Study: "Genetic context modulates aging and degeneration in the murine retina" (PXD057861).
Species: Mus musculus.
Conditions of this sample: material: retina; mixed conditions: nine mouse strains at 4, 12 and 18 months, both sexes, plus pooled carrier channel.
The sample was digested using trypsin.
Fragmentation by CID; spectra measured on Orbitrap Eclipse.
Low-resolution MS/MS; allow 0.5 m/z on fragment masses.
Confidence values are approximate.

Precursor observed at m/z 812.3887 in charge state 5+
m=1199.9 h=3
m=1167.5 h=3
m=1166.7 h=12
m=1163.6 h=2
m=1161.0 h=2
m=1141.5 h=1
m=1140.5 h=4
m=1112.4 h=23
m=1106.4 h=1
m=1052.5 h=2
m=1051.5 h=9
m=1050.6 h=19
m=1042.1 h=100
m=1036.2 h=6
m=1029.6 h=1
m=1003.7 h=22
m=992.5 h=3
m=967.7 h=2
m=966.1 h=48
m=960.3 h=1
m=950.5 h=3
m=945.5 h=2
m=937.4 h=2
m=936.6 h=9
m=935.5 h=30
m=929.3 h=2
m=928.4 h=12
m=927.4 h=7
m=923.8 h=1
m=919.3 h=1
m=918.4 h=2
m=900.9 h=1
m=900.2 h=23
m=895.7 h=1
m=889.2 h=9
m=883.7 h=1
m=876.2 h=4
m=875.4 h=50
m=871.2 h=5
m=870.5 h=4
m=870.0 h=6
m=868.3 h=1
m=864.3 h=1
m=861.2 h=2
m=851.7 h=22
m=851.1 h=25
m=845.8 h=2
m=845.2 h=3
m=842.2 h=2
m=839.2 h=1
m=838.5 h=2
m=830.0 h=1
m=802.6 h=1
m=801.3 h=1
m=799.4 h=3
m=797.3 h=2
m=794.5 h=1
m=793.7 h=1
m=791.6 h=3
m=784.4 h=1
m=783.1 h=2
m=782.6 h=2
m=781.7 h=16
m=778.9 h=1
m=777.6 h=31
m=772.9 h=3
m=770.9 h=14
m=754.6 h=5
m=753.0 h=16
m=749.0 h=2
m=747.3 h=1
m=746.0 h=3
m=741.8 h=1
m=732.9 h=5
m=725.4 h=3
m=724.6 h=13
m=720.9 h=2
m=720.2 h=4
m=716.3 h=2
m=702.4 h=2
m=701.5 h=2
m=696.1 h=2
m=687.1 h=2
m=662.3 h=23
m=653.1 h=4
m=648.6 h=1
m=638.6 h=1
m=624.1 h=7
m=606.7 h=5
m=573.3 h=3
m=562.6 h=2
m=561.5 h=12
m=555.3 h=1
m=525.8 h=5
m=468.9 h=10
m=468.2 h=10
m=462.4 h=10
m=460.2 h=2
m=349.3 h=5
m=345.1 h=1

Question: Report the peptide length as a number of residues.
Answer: 34 amino acid residues.

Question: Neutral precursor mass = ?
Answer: Take the m/z, subtract 1.00728, multiply what remains by 5, and you get 4056.907 Da.

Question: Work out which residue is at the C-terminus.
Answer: Arginine (R).

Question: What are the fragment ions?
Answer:
y3: 349.3
y4: 462.4
y8 2+: 468.2
y9 2+: 525.8
y5: 561.5
y5 13C: 562.6
y6: 724.6
y6 13C: 725.4
y14 2+: 754.6
b11 2+ or b18 3+: 770.9
y7: 838.5
y16 2+: 875.4
b22 3+: 889.2
y8: 935.5
y8 13C: 936.6
b24 3+: 966.1
b15 2+: 992.5
b25 3+: 1003.7
b26 3+: 1042.1
y9: 1050.6
y9 13C: 1051.5
b28 3+: 1112.4
y10: 1163.6
b29 3+ or y29-H2O 3+: 1166.7

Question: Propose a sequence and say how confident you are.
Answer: HGGYQPSDEHK(tmtpro)TDLNPDNLQGGDDLDPNYVLSSR [secure, 99%]

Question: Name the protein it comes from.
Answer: Creatine kinase B-type (Ckb, Q04447), residues 97 to 130.

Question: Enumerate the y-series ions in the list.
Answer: y3, y4, y5, y6, y7, y8, y9, y10, y14 and y16.

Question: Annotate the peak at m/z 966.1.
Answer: Assignment for m/z 966.1: b24 3+, i.e. the first 24 residues (HGGYQPSDEHKTDLNPDNLQGGDD), charge 3+.